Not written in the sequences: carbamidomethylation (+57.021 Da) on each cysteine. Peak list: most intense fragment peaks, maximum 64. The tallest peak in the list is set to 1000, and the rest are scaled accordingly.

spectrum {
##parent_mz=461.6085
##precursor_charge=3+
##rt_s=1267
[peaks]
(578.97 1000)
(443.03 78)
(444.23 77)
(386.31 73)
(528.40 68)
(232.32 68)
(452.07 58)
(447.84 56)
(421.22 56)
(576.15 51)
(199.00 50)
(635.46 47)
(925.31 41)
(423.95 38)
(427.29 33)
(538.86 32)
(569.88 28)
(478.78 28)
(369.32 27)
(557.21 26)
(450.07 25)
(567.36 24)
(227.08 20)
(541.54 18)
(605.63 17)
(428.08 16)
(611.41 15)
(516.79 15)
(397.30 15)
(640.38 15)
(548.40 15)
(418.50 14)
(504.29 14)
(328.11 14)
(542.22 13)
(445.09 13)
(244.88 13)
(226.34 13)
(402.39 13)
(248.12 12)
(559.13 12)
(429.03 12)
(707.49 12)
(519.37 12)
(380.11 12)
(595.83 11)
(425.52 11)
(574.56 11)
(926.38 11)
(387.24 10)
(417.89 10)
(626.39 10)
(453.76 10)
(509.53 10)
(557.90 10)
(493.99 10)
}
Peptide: LITVDKIRPDGR, probability 99%
Modifications: none
Calculated monoisotopic mass: 1381.8041 Da
Precursor error: -0.3 ppm
Cleavages seen: 6 of 11
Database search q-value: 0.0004
Protein: Polyribonucleotide nucleotidyltransferase (pnp, A0A2T5IRH4)
Position in protein: 312-323
Species: Trichococcus patagoniensis
Precursor neutral mass: 1381.804 Da
Stretches of unproven order: K6-D10, G11-R12
Fragment matches: y2 = 232.32 | y7++ = 421.22 | y8++ = 478.78 | y9++ = 528.40 | y10++ = 578.97 | y11++ = 635.46 | b2 = 227.08 | b4 = 427.29 | y10-H2O++ = 569.88 | b10-H2O++ = 567.36

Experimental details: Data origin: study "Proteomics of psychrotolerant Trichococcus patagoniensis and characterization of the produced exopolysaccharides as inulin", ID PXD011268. organism=Trichococcus patagoniensis. Digest: trypsin. The peptide ions were fragmented by CID; the mass spectrometer was LTQ Orbitrap. Fragment masses are of low resolution, good to about 0.5 m/z.